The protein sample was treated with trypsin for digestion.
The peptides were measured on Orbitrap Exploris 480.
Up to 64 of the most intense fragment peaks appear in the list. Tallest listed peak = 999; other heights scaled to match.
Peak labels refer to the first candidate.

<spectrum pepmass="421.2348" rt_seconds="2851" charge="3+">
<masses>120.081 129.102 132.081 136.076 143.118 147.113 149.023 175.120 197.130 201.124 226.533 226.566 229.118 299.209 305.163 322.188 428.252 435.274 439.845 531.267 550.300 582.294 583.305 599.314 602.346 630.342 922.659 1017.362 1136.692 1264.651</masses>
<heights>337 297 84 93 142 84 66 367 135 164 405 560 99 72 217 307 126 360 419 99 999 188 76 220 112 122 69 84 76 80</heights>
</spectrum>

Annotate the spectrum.
| m/z | ion |
|---|---|
| 120.081 | immonium F |
| 175.120 | y1+ |
| 201.124 | int. VE-CO |
| 229.118 | int. VE |
| 299.209 | b3+ |
| 305.163 | y2-NH3+ |
| 322.188 | y2+ |
| 428.252 | b4+ |
| 435.274 | y3+ |
| 550.300 | y4+ |
| 582.294 | b6-NH3+ |
| 599.314 | b6+ |

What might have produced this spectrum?
#1 KAVENGLDIFR - near certain, 99%

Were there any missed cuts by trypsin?
Count: 1. Location: after K1.